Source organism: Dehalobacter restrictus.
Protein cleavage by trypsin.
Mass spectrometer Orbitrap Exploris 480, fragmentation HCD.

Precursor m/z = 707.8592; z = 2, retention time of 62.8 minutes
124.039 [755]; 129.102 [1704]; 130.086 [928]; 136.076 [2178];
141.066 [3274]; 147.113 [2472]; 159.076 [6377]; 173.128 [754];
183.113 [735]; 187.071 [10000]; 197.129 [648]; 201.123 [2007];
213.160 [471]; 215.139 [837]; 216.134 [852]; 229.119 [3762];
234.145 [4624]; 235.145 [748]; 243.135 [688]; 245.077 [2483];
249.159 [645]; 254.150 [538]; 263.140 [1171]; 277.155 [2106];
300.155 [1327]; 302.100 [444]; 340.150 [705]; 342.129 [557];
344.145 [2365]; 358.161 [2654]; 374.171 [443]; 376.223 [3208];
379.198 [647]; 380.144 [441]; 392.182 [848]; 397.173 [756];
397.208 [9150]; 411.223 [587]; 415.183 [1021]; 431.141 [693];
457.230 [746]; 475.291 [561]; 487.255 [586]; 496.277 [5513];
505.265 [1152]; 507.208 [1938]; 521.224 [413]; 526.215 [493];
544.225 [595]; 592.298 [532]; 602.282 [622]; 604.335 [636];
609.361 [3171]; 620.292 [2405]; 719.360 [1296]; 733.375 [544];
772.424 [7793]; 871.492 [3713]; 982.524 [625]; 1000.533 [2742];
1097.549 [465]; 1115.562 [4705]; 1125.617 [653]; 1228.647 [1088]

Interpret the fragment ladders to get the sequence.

For the precursor at m/z 707.8592 in charge state 2+, the neutral mass is 1413.704 Da.

Start at 19.018 (water plus a proton) and follow the y series from the C-terminus:
y1 147.113: +128.095 = K
y2 234.145: +87.032 = S
y3 397.208: +163.063 = Y
y4 496.277: +99.069 = V
y5 609.361: +113.084 = L/I
y6 772.424: +163.063 = Y
y7 871.492: +99.068 = V
y8 1000.533: +129.041 = E
y9 1115.562: +115.029 = D
y10 1228.647: +113.085 = L/I
Whole peptide (MH+) minus the last y ion: 186.06 = possibly W, or A + D, or E + G (order not shown)

b-ion series, N-terminus onward, starting at 1.007 (a proton):
b? 187.071: +186.064 = possibly W, or A + D, or E + G (order not shown)
b? 300.155: +113.084 = L/I
b? 415.183: +115.028 = D
b? 544.225: +129.042 = E

That gives [186.064 Da]LDEVYLVYSK; these steps do not settle the rest. Read L as L or I.

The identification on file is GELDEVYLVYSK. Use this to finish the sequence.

186.064 = GE (calculated 186.064)
Its calculated mass is 1413.703 Da, and the precursor gives 1413.704.

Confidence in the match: 99%
Fragment annotation:
| m/z | ion |
|---|---|
| 129.102 | y1-H2O |
| 130.086 | y1-NH3 |
| 136.076 | immonium Y |
| 147.113 | y1 |
| 159.076 | a2 |
| 187.071 | b2 |
| 201.123 | internal LD-CO |
| 213.160 | internal LV |
| 215.139 | internal EL-CO |
| 216.134 | y2-H2O |
| 229.119 | internal LD |
| 234.145 | y2 |
| 235.145 | internal VY-CO |
| 243.135 | internal EL |
| 245.077 | internal DE |
| 249.159 | internal YL-CO |
| 263.140 | internal VY |
| 277.155 | internal YL |
| 300.155 | b3 |
| 340.150 | internal ELD-H2O |
| 344.145 | internal DEV |
| 358.161 | internal ELD |
| 374.171 | internal EVY-H2O |
| 376.223 | internal VYL |
| 379.198 | y3-H2O |
| 392.182 | internal EVY |
| 397.173 | b4-H2O |
| 397.208 | y3 |
| 415.183 | b4 |
| 457.230 | internal LDEV |
| 475.291 | internal VYLV |
| 496.277 | y4 |
| 505.265 | internal EVYL |
| 507.208 | internal DEVY |
| 526.215 | b5-H2O |
| 544.225 | b5 |
| 609.361 | y5 |
| 772.424 | y6 |
| 871.492 | y7 |
| 982.524 | y8-H2O |
| 1000.533 | y8 |
| 1097.549 | y9-H2O |
| 1115.562 | y9 |
| 1228.647 | y10 |